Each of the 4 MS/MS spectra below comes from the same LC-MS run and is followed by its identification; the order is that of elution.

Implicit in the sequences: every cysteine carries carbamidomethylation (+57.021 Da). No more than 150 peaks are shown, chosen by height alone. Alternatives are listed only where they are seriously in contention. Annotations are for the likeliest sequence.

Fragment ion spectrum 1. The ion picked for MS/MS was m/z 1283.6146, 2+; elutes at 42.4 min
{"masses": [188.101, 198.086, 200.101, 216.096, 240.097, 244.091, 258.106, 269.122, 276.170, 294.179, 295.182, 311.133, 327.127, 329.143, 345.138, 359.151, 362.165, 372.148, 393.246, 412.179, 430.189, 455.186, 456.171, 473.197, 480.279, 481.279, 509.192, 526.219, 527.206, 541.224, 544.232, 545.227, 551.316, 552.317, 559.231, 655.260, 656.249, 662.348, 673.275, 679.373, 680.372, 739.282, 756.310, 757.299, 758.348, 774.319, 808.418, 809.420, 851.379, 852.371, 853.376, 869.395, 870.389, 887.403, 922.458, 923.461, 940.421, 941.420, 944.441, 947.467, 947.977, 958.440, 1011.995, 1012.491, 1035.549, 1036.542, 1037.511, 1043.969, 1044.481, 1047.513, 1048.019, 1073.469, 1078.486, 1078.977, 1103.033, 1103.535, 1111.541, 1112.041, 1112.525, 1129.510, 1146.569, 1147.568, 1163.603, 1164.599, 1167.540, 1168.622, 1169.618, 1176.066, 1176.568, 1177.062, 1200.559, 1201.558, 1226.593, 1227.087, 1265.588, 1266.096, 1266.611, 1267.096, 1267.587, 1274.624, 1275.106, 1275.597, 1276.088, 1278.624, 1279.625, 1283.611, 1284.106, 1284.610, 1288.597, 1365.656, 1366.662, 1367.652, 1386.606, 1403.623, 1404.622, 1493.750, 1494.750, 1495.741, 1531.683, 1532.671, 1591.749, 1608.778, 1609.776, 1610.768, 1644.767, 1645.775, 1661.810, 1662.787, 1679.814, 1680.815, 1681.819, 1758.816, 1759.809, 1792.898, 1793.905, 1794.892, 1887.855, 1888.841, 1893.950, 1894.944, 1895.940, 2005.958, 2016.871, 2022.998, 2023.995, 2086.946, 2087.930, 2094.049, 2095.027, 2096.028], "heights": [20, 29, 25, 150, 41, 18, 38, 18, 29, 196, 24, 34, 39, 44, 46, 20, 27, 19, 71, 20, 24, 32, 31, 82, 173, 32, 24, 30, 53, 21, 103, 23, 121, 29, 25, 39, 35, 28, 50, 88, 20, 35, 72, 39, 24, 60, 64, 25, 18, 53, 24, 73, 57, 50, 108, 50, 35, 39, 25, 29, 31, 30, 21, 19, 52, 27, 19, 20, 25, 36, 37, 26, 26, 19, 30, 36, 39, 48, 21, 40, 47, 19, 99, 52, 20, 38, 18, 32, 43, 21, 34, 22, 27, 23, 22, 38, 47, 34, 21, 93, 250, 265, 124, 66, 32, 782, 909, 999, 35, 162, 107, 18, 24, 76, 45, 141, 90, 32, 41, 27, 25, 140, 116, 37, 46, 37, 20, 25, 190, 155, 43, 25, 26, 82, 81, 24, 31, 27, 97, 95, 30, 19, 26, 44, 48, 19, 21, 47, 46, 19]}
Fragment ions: y2 at 294.179; y3 at 393.246; y4 at 480.279; y5 at 551.316; y6 at 679.373; y7 at 808.418; y8 at 922.458; y9 at 1035.549; y10 at 1163.603; y11 at 1278.624; y12 at 1365.656; y13 at 1493.750; y14 at 1608.778; y15 at 1679.814; y16 at 1792.898; y17 at 1893.950; y17^2 at 947.467; y18 at 2022.998; y18^2 at 1011.995; y19 at 2094.049; y19^2 at 1047.513; y20^2 at 1111.541; y21^2 at 1176.066; y22^2 at 1226.593; b2 at 216.096; b3 at 345.138; b4 at 473.197; b5 at 544.232; b6 at 673.275; b7 at 774.319; b8 at 887.403; b9 at 958.440; b10 at 1073.469; b12 at 1288.597; b13 at 1403.623; b14 at 1531.683; b15 at 1644.767; b16 at 1758.816; b17 at 1887.855; b17^2 at 944.441; b19 at 2086.946; b19^2 at 1043.969; y2-H2O at 276.170; y6-NH3 at 662.348; y10-NH3 at 1146.569; y14-NH3 at 1591.749; y15-H2O at 1661.810; y15-NH3 at 1662.787; y20-NH3^2 at 1103.033; y21-NH3^2 at 1167.540; b2-H2O at 198.086; b3-H2O at 327.127; b4-H2O at 455.186; b4-NH3 at 456.171; b5-H2O at 526.219; b5-NH3 at 527.206; b6-H2O at 655.260; b6-NH3 at 656.249; b7-H2O at 756.310; b7-NH3 at 757.299; b8-H2O at 869.395; b9-H2O at 940.421; b9-NH3 at 941.420; b13-NH3 at 1386.606; b20-H2O^2 at 1078.486; a2 at 188.101; precursor-H2O^2 at 1274.624; precursor-NH3^2 at 1275.106; precursor^2 at 1283.611; int. QA at 200.101; int. EQ-H2O at 240.097; int. DQ at 244.091; int. EQ at 258.106; int. EQA-H2O at 311.133; int. EQA at 329.143; int. TEQ at 359.151; int. NEQ at 372.148; int. TEQA at 430.189; y2 iso1 at 295.182; y4 iso1 at 481.279; y5 iso1 at 552.317; y6 iso1 at 680.372; y7 iso1 at 809.420; y8 iso1 at 923.461; y17^2 iso1 at 947.977; y18^2 iso1 at 1012.491; y19^2 iso1 at 1048.019; y20-NH3^2 iso1 at 1103.535; y20^2 iso1 at 1112.041; y10-NH3 iso1 at 1147.568; y10 iso1 at 1164.599; y21^2 iso1 at 1176.568; y21^2 iso2 at 1177.062; y22^2 iso1 at 1227.087; precursor-NH3^2 iso1 at 1275.597; precursor-NH3^2 iso2 at 1276.088; y11 iso1 at 1279.625; precursor^2 iso1 at 1284.106; precursor^2 iso2 at 1284.610; y12 iso1 at 1366.662; b13 iso1 at 1404.622; y13 iso1 at 1494.750; y13 iso2 at 1495.741; y14 iso1 at 1609.776; y14 iso2 at 1610.768; b15 iso1 at 1645.775; y15 iso1 at 1680.815; y15 iso2 at 1681.819; b16 iso1 at 1759.809; y16 iso1 at 1793.905; y17 iso1 at 1894.944; y17 iso2 at 1895.940; y18 iso1 at 2023.995
Candidate: NTEQAETLADKSDQLNEQASVFK (99%)
Mass error: -1.9 ppm; Matched intensity: 90%; Bonds covered: 21 of 22

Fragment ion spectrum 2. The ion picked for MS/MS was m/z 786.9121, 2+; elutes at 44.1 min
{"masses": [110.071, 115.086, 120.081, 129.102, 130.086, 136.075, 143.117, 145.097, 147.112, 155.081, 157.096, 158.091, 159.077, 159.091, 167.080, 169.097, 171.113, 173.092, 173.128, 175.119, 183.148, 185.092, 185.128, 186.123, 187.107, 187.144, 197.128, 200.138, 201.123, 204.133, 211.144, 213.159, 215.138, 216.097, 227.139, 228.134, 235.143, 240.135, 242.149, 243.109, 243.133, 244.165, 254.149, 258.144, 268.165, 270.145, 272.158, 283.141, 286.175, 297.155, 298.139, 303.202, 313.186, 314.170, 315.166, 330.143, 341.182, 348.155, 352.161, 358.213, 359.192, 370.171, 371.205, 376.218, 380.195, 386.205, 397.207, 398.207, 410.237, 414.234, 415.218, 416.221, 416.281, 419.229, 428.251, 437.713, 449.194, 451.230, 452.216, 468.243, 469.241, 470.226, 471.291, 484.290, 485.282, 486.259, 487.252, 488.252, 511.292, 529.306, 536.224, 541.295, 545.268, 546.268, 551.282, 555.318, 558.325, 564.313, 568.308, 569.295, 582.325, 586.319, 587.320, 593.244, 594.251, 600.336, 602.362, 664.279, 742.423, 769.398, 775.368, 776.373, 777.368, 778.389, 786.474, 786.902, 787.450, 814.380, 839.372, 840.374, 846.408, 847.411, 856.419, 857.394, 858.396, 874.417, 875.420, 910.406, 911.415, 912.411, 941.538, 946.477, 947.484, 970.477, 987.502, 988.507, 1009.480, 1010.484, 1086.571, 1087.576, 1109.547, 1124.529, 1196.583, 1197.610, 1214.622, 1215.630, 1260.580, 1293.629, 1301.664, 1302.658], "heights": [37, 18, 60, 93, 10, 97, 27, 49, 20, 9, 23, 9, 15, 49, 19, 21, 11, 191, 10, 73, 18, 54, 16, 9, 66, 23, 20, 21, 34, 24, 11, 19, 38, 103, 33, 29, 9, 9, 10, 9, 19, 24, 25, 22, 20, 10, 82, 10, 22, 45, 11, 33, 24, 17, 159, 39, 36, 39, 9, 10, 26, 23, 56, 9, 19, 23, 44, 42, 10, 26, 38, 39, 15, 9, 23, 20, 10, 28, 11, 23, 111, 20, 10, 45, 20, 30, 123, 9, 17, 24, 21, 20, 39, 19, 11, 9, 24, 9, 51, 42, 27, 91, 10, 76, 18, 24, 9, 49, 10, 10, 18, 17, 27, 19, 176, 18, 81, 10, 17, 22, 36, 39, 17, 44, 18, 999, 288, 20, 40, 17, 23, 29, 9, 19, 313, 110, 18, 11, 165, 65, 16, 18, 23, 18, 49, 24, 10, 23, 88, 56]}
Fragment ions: y1 at 175.119; y4 at 449.194; y5 at 536.224; y6 at 593.244; y7 at 664.279; y8 at 777.368; y9 at 874.417; y9^2 at 437.713; y10 at 987.502; y11 at 1086.571; y12 at 1214.622; y13 at 1301.664; b2 at 173.092; b3 at 272.158; b4 at 359.192; b5 at 487.252; b6 at 586.319; y1-NH3 at 158.091; y9-NH3 at 857.394; y10-NH3 at 970.477; y12-NH3 at 1197.610; b2-H2O at 155.081; b3-H2O at 254.149; b4-H2O at 341.182; b5-H2O at 469.241; b5-NH3 at 470.226; b6-H2O at 568.308; b6-NH3 at 569.295; a2 at 145.097; a3 at 244.165; a6 at 558.325; int. AV-CO at 143.117; int. VS-H2O at 169.097; int. AV at 171.113; int. IP-CO at 183.148; int. LA at 185.128; int. VS at 187.107; int. QV-CO at 200.138; int. IP at 211.144; int. VI at 213.159; int. SQ at 216.097; int. QV at 228.134; int. AVS-H2O at 240.135; int. LAG at 242.149; int. AVS at 258.144; int. VSQ-H2O at 297.155; int. VSQ at 315.166; int. AVSQ at 386.205; int. VSQV at 414.234; int. SQVI at 428.251; b5 iso1 at 488.252; b6 iso1 at 587.320; y6 iso1 at 594.251; y9-NH3 iso1 at 858.396; y9 iso1 at 875.420; y10 iso1 at 988.507; y11 iso1 at 1087.576; y12 iso1 at 1215.630; y13 iso1 at 1302.658
Candidate: TAVSQVIPLAGSGGCR (99%)
Mass error: +0.4 ppm; Matched intensity: 63%; Bonds covered: 12 of 15
Probably co-isolated: ITPSYVAFM[+15.9949]PSGER [z=2] - b2 at 215.138; y5 at 545.268; y7 at 839.372; y8 at 910.406; y9 at 1009.480

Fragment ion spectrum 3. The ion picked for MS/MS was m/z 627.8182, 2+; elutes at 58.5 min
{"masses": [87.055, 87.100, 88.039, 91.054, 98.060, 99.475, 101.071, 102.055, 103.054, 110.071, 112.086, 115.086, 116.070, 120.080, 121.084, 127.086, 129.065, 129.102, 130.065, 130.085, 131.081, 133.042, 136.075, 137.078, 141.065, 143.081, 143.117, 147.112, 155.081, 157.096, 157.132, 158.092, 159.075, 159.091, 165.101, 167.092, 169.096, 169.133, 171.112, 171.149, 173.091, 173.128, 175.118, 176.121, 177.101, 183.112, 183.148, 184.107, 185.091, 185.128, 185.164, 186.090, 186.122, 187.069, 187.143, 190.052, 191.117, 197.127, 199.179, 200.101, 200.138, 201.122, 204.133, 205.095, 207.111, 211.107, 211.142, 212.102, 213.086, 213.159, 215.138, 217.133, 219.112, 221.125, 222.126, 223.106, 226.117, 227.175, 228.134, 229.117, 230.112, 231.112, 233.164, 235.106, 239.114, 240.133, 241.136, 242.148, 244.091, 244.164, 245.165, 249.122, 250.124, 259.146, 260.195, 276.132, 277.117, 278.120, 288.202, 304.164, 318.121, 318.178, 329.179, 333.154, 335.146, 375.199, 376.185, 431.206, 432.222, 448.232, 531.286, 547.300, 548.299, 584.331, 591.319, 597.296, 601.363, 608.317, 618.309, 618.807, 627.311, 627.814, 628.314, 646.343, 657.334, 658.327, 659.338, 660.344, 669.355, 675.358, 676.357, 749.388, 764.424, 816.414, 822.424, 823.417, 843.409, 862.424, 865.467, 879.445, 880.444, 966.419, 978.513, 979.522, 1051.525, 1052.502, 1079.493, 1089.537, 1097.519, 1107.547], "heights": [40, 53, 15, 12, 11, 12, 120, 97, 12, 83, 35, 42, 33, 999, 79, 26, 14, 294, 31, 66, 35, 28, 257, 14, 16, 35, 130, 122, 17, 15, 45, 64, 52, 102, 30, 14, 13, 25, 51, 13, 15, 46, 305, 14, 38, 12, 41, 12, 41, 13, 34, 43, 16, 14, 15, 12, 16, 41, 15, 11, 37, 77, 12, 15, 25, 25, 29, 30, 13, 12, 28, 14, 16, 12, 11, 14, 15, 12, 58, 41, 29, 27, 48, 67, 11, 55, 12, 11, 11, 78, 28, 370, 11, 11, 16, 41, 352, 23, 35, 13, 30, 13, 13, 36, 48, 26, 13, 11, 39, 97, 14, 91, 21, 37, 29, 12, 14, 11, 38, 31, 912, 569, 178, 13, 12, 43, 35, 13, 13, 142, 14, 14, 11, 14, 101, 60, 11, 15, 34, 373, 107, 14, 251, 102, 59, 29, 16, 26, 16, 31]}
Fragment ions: y1 at 175.118; y2 at 335.146; y3 at 448.232; y4 at 547.300; y5 at 675.358; y6 at 822.424; y7 at 879.445; y8 at 978.513; y9 at 1107.547; b2 at 277.117; b3 at 376.185; y1-NH3 at 158.092; y2-NH3 at 318.121; y3-NH3 at 431.206; y5-NH3 at 658.327; y7-NH3 at 862.424; y9-H2O at 1089.537; a2 at 249.122; precursor^2 at 627.814; int. VG-CO at 129.102; int. VG at 157.096; int. GF-CO at 177.101; int. VL-CO at 185.164; int. QV-CO at 200.138; int. EV-CO at 201.122; int. GF at 205.095; int. EV-H2O at 211.107; int. VL at 213.159; int. QV at 228.134; int. EV at 229.117; int. FQ at 276.132; int. VGF at 304.164; int. GFQ at 333.154; int. FQV at 375.199; int. VGFQ at 432.222; imm. Q at 101.071; imm. E at 102.055; imm. R-NH3 at 112.086; imm. F at 120.080; imm. C(cam) at 133.042; imm. F iso1 at 121.084; y1 iso1 at 176.121; a2 iso1 at 250.124; b2 iso1 at 278.120; y4 iso1 at 548.299; precursor^2 iso1 at 628.314; y5 iso1 at 676.357; y7 iso1 at 880.444; y8 iso1 at 979.522
Candidate: FEVGFQVLCR (99%)
Mass error: -0.7 ppm; Matched intensity: 59%; Bonds covered: 9 of 9

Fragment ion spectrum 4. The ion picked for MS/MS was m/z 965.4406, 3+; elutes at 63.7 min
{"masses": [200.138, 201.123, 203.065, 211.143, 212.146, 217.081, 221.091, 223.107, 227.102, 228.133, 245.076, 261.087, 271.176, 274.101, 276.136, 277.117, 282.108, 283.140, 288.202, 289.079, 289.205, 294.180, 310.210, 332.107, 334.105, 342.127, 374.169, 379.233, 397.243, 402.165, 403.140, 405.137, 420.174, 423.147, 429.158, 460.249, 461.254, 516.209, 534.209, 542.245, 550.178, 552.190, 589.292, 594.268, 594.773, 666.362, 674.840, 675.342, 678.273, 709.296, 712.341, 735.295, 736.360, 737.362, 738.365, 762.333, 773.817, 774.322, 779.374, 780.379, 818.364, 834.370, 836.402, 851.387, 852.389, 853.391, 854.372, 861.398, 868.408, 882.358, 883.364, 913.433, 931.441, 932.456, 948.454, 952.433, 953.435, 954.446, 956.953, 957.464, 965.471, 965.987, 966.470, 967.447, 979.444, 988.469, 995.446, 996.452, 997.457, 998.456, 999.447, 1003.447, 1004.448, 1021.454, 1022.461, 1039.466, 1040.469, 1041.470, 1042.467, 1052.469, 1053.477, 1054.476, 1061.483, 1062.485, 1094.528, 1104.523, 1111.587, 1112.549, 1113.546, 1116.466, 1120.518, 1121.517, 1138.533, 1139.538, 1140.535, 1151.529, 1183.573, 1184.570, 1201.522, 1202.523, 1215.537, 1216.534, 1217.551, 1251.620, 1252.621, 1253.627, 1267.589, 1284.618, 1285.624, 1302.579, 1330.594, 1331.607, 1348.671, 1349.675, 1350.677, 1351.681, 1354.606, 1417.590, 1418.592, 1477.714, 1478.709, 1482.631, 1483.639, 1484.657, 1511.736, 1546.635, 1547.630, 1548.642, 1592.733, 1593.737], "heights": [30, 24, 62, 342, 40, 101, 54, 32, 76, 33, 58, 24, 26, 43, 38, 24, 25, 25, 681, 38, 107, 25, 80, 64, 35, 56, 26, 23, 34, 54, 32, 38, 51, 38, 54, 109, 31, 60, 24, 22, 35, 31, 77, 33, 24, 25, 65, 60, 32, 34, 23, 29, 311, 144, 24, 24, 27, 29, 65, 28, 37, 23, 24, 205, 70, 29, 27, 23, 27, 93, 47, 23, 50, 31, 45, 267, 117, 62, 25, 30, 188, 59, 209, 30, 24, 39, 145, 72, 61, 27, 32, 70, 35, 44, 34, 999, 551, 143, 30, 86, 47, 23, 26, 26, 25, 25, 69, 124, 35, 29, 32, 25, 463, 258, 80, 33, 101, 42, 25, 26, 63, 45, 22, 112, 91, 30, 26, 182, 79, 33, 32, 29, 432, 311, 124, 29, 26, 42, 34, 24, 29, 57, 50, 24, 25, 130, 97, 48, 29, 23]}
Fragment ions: y2 at 288.202; y4 at 460.249; y5 at 589.292; y6 at 736.360; y7 at 851.387; y8 at 952.433; y9 at 1039.466; y10 at 1138.533; y11 at 1251.620; y12 at 1348.671; y12^2 at 674.840; y13 at 1477.714; y14 at 1592.733; b2 at 217.081; b3 at 274.101; b4 at 403.140; b5 at 550.178; b6 at 678.273; b7 at 735.295; b8 at 882.358; b9 at 995.446; b10 at 1052.469; b11 at 1215.537; b13 at 1417.590; b13^2 at 709.296; b14 at 1546.635; b14^2 at 773.817; y2-NH3 at 271.176; y9-H2O at 1021.454; y10-H2O at 1120.518; b8-CH4SO at 818.364; b10-CH4SO at 988.469; b11-CH4SO at 1151.529; b14-CH4SO at 1482.631; a8 at 854.372; a9 at 967.447; int. SD at 203.065; int. PL at 211.143; int. GY at 221.091; int. EP at 227.102; int. DE at 245.076; int. M[+15.9949]K at 276.136; int. FE at 277.117; int. PLV at 310.210; int. SDE at 332.107; int. GEM[+15.9949] at 334.105; int. DEP at 342.127; int. PLVS at 397.243; int. GYSD at 423.147; int. SDEP at 429.158; int. PL iso1 at 212.146; y2 iso1 at 289.205; y4 iso1 at 461.254; y12^2 iso1 at 675.342; y6 iso1 at 737.362; y6 iso2 at 738.365; b14^2 iso1 at 774.322; y7 iso1 at 852.389; y7 iso2 at 853.391; b8 iso1 at 883.364; y8 iso1 at 953.435; y8 iso2 at 954.446; b9 iso1 at 996.452; b9 iso2 at 997.457; b9 iso3 at 998.456; y9-H2O iso1 at 1022.461; y9 iso1 at 1040.469; y9 iso2 at 1041.470; y9 iso3 at 1042.467; b10 iso1 at 1053.477; b10 iso2 at 1054.476; y10-H2O iso1 at 1121.517; y10 iso1 at 1139.538; y10 iso2 at 1140.535; b11 iso1 at 1216.534; y11 iso1 at 1252.621; y11 iso2 at 1253.627; y12 iso1 at 1349.675; y12 iso2 at 1350.677; y12 iso3 at 1351.681; b13 iso1 at 1418.592; y13 iso1 at 1478.709; b14-CH4SO iso1 at 1483.639; b14 iso1 at 1547.630; b14 iso2 at 1548.642; y14 iso1 at 1593.737
Candidate: SEGEM[+15.9949]KGFLGYSDEPLVSTDFEGDLR (99%)
Mass error: +1.2 ppm; Matched intensity: 77%; Bonds covered: 22 of 25

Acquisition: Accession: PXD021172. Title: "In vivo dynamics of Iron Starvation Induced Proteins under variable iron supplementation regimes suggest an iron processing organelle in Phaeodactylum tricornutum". Sample organism: Phaeodactylum tricornutum. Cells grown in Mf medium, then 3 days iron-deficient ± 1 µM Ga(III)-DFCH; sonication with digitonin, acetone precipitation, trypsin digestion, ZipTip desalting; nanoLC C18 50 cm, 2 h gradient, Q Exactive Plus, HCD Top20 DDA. Sample conditions: material: cells. Proteins were proteolysed with trypsin. Instrument | Q Exactive Plus.